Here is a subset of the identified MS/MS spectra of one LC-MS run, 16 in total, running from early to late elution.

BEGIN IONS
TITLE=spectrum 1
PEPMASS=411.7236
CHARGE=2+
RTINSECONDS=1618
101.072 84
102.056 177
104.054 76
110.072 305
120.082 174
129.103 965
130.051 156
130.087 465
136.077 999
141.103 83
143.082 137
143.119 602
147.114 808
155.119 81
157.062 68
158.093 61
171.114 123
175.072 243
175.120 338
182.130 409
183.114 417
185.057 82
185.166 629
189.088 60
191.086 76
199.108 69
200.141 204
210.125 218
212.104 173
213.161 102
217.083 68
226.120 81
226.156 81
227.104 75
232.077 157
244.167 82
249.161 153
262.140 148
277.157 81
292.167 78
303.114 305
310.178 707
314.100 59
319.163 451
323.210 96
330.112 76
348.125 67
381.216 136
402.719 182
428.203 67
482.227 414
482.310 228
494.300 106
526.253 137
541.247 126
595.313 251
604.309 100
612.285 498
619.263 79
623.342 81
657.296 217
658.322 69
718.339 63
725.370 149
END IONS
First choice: QVLYGDK
Assignment confidence: 99%
Alternatives: none
Peak annotations: 136.077 [immonium Y]; 129.103 [y1-H2O]; 147.114 [y1]; 130.087 [y1-NH3]; 319.163 [y3]; 482.227 [y4]; 595.313 [y5]; 210.125 [b2-H2O]; 200.141 [a2]; 402.719 [precursor-H2O 2+]; 262.140 [y2]; 323.210 [b3-H2O]; 101.072 [a1]; 658.322 [b6-H2O]

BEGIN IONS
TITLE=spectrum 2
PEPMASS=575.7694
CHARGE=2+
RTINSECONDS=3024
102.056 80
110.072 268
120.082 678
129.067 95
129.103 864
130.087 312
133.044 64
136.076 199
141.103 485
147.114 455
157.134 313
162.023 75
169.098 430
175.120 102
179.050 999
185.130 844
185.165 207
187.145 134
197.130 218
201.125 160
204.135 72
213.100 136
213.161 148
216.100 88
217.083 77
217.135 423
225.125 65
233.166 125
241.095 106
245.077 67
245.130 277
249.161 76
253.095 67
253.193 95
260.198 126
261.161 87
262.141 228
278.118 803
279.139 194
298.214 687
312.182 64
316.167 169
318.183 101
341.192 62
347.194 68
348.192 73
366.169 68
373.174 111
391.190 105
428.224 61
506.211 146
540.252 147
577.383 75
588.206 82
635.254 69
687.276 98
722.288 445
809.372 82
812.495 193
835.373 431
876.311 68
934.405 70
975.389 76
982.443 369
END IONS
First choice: APFLSEDEDK
Assignment confidence: 99%
Alternatives: none
Peak annotations: 129.103 [y1-H2O]; 120.082 [immonium F]; 141.103 [a2]; 147.114 [y1]; 722.288 [y6]; 835.373 [y7]; 169.098 [b2]; 982.443 [y8]; 130.087 [y1-NH3]; 262.141 [y2]; 316.167 [b3]; 540.252 [y9 2+]; 506.211 [y4]; 373.174 [y3-H2O]; 102.056 [immonium E]; 348.192 [internal FLS]; 635.254 [y5]

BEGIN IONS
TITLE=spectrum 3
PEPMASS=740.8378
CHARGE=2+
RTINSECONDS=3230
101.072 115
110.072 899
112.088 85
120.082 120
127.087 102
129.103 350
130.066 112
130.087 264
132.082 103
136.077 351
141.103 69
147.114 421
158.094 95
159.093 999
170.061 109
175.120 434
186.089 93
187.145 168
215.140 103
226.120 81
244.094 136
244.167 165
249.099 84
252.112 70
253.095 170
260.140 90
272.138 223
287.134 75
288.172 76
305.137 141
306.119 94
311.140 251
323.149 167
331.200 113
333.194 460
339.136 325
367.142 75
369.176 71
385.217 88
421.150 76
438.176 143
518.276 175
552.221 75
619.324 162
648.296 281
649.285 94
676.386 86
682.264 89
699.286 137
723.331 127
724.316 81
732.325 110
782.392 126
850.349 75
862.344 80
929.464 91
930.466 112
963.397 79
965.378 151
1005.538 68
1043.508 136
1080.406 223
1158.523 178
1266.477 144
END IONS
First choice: ANHDNFYTGQWK
Assignment confidence: 99%
Alternatives: none
Peak annotations: 159.093 [immonium W]; 110.072 [immonium H]; 333.194 [y2]; 147.114 [y1]; 136.077 [immonium Y]; 129.103 [y1-H2O]; 648.296 [y10 2+]; 130.087 [y1-NH3]; 311.140 [internal FY]; 1158.523 [y9]; 518.276 [y4]; 253.095 [internal HD]; 323.149 [b3]; 619.324 [y5]; 438.176 [b4]; 305.137 [b3-H2O]; 699.286 [b6]; 1043.508 [y8]; 782.392 [y6]; 120.082 [immonium F]; 101.072 [immonium Q]; 732.325 [precursor-NH3 2+]; 158.094 [a2]; 306.119 [b3-NH3]; 186.089 [b2]; 929.464 [y7]; 682.264 [b6-NH3]; 862.344 [b7]; 963.397 [b8]; 421.150 [b4-NH3]; 287.134 [internal TGQ]; 367.142 [internal NHD]; 552.221 [b5]; 252.112 [internal NH]
Probable co-eluting peptide: ITWDDSDDSDSPK (2+, m/z 740.81): 215.140 [b2]; 244.167 [y2]; 331.200 [y3]; 850.349 [y8]; 965.378 [y9]; 1080.406 [y10]; 1266.477 [y11]

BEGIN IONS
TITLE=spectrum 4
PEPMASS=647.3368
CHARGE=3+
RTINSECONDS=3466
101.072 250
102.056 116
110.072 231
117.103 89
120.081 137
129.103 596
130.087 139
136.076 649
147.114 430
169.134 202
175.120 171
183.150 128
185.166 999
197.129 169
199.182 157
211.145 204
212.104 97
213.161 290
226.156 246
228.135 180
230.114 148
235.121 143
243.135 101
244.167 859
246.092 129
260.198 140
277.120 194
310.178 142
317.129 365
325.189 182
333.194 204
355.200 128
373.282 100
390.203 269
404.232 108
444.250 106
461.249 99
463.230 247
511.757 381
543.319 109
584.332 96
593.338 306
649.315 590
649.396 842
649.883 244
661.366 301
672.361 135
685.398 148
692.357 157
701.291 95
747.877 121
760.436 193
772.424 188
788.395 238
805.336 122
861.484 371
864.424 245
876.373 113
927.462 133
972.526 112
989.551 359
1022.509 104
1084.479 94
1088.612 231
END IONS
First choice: LVTDQPKDEEIEVAEPK
Assignment confidence: 90%
Alternatives: none
Peak annotations: 185.166 [a2]; 244.167 [y2]; 129.103 [y1-H2O]; 147.114 [y1]; 213.161 [b2]; 101.072 [immonium Q]; 226.156 [y2-H2O]; 864.424 [y15 2+]; 692.357 [y12 2+]; 130.087 [y1-NH3]; 672.361 [y6]; 355.200 [y3-H2O]; 747.877 [y13-NH3 2+]; 102.056 [immonium E]; 543.319 [y5]; 444.250 [y4]

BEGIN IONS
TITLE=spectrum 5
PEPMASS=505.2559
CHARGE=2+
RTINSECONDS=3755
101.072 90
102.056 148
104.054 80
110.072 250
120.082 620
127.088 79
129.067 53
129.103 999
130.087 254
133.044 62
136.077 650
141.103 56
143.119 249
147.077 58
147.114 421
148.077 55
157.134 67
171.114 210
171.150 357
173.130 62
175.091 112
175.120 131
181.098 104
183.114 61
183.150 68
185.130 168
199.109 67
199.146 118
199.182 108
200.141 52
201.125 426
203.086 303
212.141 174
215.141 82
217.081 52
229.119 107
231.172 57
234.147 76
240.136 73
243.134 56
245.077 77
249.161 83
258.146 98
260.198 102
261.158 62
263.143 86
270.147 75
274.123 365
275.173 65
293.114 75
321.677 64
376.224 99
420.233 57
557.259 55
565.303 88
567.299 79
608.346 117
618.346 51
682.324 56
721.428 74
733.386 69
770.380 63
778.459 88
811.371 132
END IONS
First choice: VVEDFC[+57.0215]LK
Assignment confidence: 99%
Alternatives: none
Peak annotations: 129.103 [y1-H2O]; 120.082 [immonium F]; 147.114 [y1]; 171.150 [a2]; 130.087 [y1-NH3]; 102.056 [immonium E]; 811.371 [y6]; 199.146 [b2]; 260.198 [y2]; 567.299 [y4]; 133.044 [immonium C(cam)]; 420.233 [y3]; 682.324 [y5]

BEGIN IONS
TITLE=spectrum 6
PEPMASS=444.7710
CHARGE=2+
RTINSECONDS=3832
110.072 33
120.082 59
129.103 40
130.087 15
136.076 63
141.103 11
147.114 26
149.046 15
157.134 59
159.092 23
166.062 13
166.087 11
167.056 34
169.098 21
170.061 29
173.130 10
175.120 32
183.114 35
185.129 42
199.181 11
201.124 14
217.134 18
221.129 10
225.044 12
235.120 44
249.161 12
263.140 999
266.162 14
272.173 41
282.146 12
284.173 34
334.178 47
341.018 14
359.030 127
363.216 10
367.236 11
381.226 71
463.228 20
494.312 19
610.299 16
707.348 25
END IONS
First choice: [-17.0265]-QVALIPHK
Assignment confidence: 90%
Alternatives: none
Peak annotations: 381.226 [y3]; 129.103 [y1-H2O]; 183.114 [a2]; 284.173 [y2]; 110.072 [immonium H]; 147.114 [y1]; 494.312 [y4]; 130.087 [y1-NH3]; 266.162 [y2-H2O]; 282.146 [b3]; 363.216 [y3-H2O]

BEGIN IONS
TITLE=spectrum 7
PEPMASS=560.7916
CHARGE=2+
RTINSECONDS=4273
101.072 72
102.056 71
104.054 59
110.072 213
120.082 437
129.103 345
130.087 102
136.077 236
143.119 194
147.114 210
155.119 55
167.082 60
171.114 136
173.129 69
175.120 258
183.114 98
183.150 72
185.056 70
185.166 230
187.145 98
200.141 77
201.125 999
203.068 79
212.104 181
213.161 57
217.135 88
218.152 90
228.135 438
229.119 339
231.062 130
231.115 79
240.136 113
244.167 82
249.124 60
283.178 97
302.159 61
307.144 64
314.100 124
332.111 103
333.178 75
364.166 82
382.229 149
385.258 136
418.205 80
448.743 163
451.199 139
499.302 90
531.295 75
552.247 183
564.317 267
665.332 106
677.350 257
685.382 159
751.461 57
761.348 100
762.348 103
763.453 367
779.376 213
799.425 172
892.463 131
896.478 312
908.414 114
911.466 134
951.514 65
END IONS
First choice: DIINLTSGC[+57.0215]K
Assignment confidence: 99%
Alternatives: none
Peak annotations: 201.125 [a2]; 129.103 [y1-H2O]; 229.119 [b2]; 779.376 [y7]; 147.114 [y1]; 552.247 [y5]; 451.199 [y4]; 892.463 [y8]; 665.332 [y6]; 762.348 [y7-NH3]; 130.087 [y1-NH3]; 364.166 [y3]; 307.144 [y2]

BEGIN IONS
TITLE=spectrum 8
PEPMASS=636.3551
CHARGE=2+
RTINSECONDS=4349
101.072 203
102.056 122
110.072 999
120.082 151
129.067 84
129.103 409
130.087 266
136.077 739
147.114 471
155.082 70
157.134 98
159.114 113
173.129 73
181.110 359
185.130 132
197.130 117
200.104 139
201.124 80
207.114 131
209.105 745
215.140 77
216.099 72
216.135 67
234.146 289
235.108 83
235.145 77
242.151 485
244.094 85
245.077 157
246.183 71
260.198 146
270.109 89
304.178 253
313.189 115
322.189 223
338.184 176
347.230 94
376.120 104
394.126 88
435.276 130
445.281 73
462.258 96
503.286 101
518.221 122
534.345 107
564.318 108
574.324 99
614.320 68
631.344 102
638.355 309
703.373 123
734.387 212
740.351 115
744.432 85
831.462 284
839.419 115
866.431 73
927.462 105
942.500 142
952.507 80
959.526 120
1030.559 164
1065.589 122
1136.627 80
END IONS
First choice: GALAQSIQNEIK
Assignment confidence: 99%
Alternatives: none
Peak annotations: 242.151 [b3]; 147.114 [y1]; 129.103 [y1-H2O]; 831.462 [y7]; 130.087 [y1-NH3]; 101.072 [a2]; 1030.559 [y9]; 260.198 [y2]; 942.500 [y8-NH3]; 102.056 [immonium E]; 959.526 [y8]; 313.189 [b4]; 631.344 [y5]; 503.286 [y4]; 744.432 [y6]; 129.067 [b2]; 614.320 [y5-NH3]

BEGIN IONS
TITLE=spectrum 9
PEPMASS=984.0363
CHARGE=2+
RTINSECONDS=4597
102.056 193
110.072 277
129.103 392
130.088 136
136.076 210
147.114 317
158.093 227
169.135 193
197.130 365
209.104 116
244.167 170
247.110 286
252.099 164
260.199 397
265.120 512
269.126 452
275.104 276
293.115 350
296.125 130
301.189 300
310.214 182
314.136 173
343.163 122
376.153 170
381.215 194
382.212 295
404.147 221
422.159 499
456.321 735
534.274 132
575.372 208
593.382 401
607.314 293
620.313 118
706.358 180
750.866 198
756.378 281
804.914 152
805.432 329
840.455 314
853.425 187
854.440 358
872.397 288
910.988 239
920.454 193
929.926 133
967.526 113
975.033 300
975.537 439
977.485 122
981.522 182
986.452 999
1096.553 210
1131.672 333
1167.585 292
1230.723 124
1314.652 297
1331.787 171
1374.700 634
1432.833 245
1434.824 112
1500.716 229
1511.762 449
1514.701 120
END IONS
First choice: EYELTTVGLRPDHPVLK
Assignment confidence: 99%
Alternatives: none
Peak annotations: 456.321 [y4]; 1374.700 [b12]; 265.120 [a2]; 422.159 [b3]; 1511.762 [b13]; 975.537 [precursor-H2O 2+ iso1]; 593.382 [y5]; 260.199 [y2]; 129.103 [y1-H2O]; 197.130 [internal PV]; 854.440 [b15 2+]; 293.115 [b2]; 1131.672 [y10]; 147.114 [y1]; 975.033 [precursor-H2O 2+]; 756.378 [b13 2+]; 110.072 [immonium H]; 275.104 [b2-H2O]; 1432.833 [y13]; 910.988 [b16 2+]; 404.147 [b3-H2O]; 136.076 [immonium Y]; 102.056 [a1]; 169.135 [internal PV-CO]; 310.214 [internal PVL]; 1331.787 [y12]; 804.914 [b14 2+]; 130.088 [y1-NH3]

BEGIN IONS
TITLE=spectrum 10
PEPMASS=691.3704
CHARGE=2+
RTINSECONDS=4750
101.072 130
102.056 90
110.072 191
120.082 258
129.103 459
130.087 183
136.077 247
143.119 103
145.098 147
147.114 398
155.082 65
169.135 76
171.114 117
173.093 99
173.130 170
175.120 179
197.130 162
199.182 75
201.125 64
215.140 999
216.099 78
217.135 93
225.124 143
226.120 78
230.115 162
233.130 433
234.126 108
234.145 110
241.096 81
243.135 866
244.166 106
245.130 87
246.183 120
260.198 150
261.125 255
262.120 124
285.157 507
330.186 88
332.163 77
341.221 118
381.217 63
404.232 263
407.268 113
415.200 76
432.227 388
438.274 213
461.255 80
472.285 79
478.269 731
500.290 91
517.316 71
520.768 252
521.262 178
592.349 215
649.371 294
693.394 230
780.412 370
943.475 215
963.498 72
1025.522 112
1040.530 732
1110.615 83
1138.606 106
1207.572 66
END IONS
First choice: ELVPYMGPGPPPK
Assignment confidence: 90%
Alternatives: none
Peak annotations: 215.140 [a2]; 243.135 [b2]; 1040.530 [y10]; 478.269 [y5-NH3]; 129.103 [y1-H2O]; 233.130 [internal PY-CO]; 147.114 [y1]; 780.412 [y8]; 649.371 [y7]; 261.125 [internal PY]; 520.768 [y10 2+]; 136.077 [immonium Y]; 592.349 [y6]; 943.475 [y9]; 438.274 [y4]; 130.087 [y1-NH3]; 197.130 [internal VP]; 225.124 [b2-H2O]; 341.221 [y3]; 244.166 [y2]; 102.056 [a1]; 169.135 [internal VP-CO]; 155.082 [internal GP]

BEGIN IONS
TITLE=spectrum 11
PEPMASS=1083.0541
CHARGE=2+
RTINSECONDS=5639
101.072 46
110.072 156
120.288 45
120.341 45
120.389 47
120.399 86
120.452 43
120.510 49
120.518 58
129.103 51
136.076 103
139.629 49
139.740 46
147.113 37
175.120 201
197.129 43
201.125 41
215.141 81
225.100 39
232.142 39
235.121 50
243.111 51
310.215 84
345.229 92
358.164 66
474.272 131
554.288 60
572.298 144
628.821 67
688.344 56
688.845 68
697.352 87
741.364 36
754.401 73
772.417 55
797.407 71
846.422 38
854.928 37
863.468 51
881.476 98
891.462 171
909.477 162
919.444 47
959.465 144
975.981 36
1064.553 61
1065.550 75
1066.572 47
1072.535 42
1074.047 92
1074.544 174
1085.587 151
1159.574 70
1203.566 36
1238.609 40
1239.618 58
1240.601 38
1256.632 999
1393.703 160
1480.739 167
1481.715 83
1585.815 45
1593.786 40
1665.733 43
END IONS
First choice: LTIEDLSHPSINQQDEIGR
Assignment confidence: 99%
Alternatives: none
Peak annotations: 1256.632 [y11]; 175.120 [y1]; 1074.544 [precursor-NH3 2+]; 891.462 [b8-H2O]; 1480.739 [y13]; 909.477 [b8]; 1393.703 [y12]; 110.072 [immonium H]; 572.298 [b5]; 959.465 [y8]; 474.272 [y4]; 881.476 [a8]; 1074.047 [precursor-H2O 2+]; 345.229 [y3]; 697.352 [y12 2+]; 310.215 [b3-H2O]; 215.141 [b2]; 754.401 [b7-H2O]; 797.407 [y14 2+]; 1159.574 [y10]; 688.845 [y12-NH3 2+]; 628.821 [y11 2+]; 358.164 [internal IED]; 554.288 [b5-H2O]; 1239.618 [y11-NH3]; 688.344 [y12-H2O 2+]; 772.417 [b7]; 243.111 [internal NQ]; 235.121 [internal HP]; 919.444 [y16 2+]; 101.072 [immonium Q]; 197.129 [b2-H2O]; 1072.535 [y9]; 201.125 [internal LS]; 1238.609 [y11-H2O]; 1593.786 [y14]; 232.142 [y2]; 225.100 [internal SH]; 846.422 [b15 2+]; 854.928 [y15 2+]; 975.981 [y17 2+]

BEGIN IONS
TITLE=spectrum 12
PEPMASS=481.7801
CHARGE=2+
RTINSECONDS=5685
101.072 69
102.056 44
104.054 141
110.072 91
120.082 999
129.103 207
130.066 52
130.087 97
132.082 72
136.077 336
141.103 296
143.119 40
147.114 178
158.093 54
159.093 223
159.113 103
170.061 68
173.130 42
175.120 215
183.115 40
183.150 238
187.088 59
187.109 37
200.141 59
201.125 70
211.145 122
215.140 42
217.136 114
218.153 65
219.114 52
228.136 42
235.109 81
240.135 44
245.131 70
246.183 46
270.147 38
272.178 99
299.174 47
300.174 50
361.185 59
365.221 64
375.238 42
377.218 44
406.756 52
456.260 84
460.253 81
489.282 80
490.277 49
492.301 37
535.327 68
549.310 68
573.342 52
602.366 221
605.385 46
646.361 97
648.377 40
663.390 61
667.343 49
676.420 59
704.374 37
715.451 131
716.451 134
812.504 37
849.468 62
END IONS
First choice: IWQGLFAK
Assignment confidence: 99%
Alternatives: none
Peak annotations: 120.082 [immonium F]; 159.093 [immonium W]; 129.103 [y1-H2O]; 147.114 [y1]; 272.178 [a2]; 130.087 [y1-NH3]; 646.361 [y6-NH3]; 201.125 [y2-NH3]; 101.072 [immonium Q]; 535.327 [y5]; 218.153 [y2]; 365.221 [y3]; 849.468 [y7]; 663.390 [y6]; 200.141 [y2-H2O]; 300.174 [b2]; 299.174 [internal QGL]
Probable co-eluting peptide: FPILNSLR (2+, m/z 480.29): 175.120 [y1]; 245.131 [b2]; 375.238 [y3]; 489.282 [y4]; 602.366 [y5]; 715.451 [y6]; 812.504 [y7]

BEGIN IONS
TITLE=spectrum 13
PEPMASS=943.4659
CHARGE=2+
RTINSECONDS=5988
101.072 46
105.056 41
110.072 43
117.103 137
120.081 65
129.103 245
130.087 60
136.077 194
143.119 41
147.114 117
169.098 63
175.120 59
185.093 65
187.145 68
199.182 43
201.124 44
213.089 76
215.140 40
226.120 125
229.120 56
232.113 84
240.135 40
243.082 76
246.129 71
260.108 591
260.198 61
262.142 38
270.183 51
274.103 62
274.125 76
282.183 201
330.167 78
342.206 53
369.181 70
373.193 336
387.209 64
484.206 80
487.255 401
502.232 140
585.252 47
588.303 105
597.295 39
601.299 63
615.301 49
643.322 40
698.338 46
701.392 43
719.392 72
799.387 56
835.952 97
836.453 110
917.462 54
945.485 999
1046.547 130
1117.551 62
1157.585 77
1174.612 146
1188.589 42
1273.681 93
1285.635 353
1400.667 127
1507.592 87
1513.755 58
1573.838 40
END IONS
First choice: VC[+57.0215]LLDPAAETDLTPQDK
Assignment confidence: 99%
Alternatives: none
Peak annotations: 260.108 [b2]; 487.255 [y4]; 1285.635 [y12]; 373.193 [b3]; 129.103 [y1-H2O]; 1400.667 [y13]; 147.114 [y1]; 588.303 [y5]; 232.113 [a2]; 330.167 [internal TDL]; 369.181 [internal PAAE]; 387.209 [internal C[+57.0215]LL]; 601.299 [b5]; 1117.551 [y10]; 130.087 [y1-NH3]; 1513.755 [y14]; 799.387 [y7-NH3]; 917.462 [y8]; 342.206 [internal LLD]; 585.252 [internal PAAETD]; 101.072 [immonium Q]; 701.392 [y6]; 1188.589 [y11]; 643.322 [y12 2+]; 240.135 [internal PAA]; 262.142 [y2]

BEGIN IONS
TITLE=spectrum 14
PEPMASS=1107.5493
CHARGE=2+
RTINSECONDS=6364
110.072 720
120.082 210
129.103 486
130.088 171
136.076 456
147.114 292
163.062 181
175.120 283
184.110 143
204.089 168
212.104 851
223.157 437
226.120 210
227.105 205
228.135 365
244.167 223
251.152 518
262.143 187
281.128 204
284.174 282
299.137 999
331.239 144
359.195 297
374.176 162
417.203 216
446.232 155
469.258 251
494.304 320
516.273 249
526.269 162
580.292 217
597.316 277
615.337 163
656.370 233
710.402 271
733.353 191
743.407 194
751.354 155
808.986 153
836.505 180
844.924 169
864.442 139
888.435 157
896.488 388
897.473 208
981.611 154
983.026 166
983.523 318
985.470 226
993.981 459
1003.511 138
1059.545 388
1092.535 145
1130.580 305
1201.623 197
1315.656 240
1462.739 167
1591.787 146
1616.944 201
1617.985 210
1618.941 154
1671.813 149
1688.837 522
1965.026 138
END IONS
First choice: LNPNSPEFNAAYWIQNAHK
Assignment confidence: 99%
Alternatives: none
Peak annotations: 299.137 [internal PNS]; 212.104 [internal NP]; 110.072 [immonium H]; 1688.837 [y14]; 129.103 [y1-H2O]; 993.981 [y17 2+]; 136.076 [immonium Y]; 896.488 [y7]; 1059.545 [y8]; 228.135 [b2]; 1130.580 [y9]; 147.114 [y1]; 284.174 [y2]; 597.316 [y5]; 710.402 [y6]; 469.258 [y4]; 1315.656 [y11]; 985.470 [y17-NH3 2+]; 580.292 [y5-NH3]; 120.082 [immonium F]; 227.105 [internal PE]; 281.128 [internal PNS-H2O]; 1201.623 [y10]; 130.088 [y1-NH3]; 844.924 [y14 2+]; 1462.739 [y12]; 374.176 [internal PEF]; 526.269 [b5]; 888.435 [y15 2+]; 1671.813 [y14-NH3]; 1591.787 [y13]; 184.110 [internal NP-CO]

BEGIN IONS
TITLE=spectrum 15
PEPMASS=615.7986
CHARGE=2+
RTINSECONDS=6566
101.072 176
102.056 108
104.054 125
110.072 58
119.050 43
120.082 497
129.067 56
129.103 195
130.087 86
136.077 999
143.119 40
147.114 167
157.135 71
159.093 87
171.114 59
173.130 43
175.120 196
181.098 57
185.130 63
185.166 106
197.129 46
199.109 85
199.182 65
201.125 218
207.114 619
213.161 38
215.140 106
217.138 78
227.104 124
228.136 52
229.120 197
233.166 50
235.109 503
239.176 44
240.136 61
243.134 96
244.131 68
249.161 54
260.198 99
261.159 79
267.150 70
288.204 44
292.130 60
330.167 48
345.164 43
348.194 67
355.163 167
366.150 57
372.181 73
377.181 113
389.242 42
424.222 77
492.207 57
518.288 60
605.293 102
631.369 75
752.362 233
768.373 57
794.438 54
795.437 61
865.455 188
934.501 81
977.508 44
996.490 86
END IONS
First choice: AYMLFLDSDR
Assignment confidence: 99%
Alternatives: none
Peak annotations: 136.077 [immonium Y]; 207.114 [a2]; 235.109 [b2]; 120.082 [immonium F]; 752.362 [y6]; 201.125 [internal LD-CO]; 229.120 [internal LD]; 175.120 [y1]; 865.455 [y7]; 104.054 [immonium M]; 377.181 [y3]; 605.293 [y5]; 996.490 [y8]; 261.159 [internal LF]; 424.222 [y7-H2O 2+]; 366.150 [b3]; 492.207 [y4]; 233.166 [internal LF-CO]

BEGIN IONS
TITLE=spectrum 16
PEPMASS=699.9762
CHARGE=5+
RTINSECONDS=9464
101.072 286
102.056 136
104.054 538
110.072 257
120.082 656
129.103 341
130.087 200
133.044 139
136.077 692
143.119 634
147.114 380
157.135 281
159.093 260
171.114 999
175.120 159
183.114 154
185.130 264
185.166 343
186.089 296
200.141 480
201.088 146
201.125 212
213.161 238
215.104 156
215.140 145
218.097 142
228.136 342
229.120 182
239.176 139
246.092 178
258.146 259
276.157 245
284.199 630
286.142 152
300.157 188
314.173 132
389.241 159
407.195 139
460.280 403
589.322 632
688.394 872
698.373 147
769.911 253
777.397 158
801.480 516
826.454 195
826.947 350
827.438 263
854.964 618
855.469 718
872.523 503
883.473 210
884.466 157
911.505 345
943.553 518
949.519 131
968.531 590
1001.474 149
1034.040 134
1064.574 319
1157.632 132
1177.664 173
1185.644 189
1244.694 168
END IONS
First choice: VALVGDAAHTIHPLAGQGLNMGQSDVAALVEALEK
Assignment confidence: 99%
Alternatives: none
Peak annotations: 171.114 [b2]; 688.394 [y6]; 855.469 [b18 2+ iso1]; 143.119 [a2]; 589.322 [y5]; 284.199 [b3]; 854.964 [b18 2+]; 968.531 [b20 2+]; 104.054 [immonium M]; 943.553 [y9]; 801.480 [y7]; 872.523 [y8]; 200.141 [internal LN-CO]; 460.280 [y4]; 147.114 [y1]; 911.505 [b19 2+]; 185.166 [internal LV-CO]; 228.136 [internal LN]; 129.103 [y1-H2O]; 186.089 [internal GQ]; 101.072 [immonium Q]; 157.135 [internal AL-CO]; 185.130 [internal AL]; 258.146 [y2-H2O]; 110.072 [immonium H]; 276.157 [y2]; 213.161 [internal LV]; 201.125 [internal VE-CO]; 130.087 [y1-NH3]; 826.454 [b17 2+]; 1185.644 [b12]; 300.157 [internal VEA]; 229.120 [internal VE]; 246.092 [internal NM]; 389.241 [y3]; 215.104 [internal DV]; 286.142 [internal DVA]; 201.088 [internal EA]; 215.140 [internal TI]; 218.097 [internal NM-CO]; 102.056 [immonium E]; 314.173 [internal EAL]

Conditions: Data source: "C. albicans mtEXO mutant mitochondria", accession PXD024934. The sample derives from Candida albicans. The sample: material: isolated mitochondria; extract: FASP trypsin digest. Proteolysis: trypsin. Measured on LTQ Orbitrap Elite (HCD).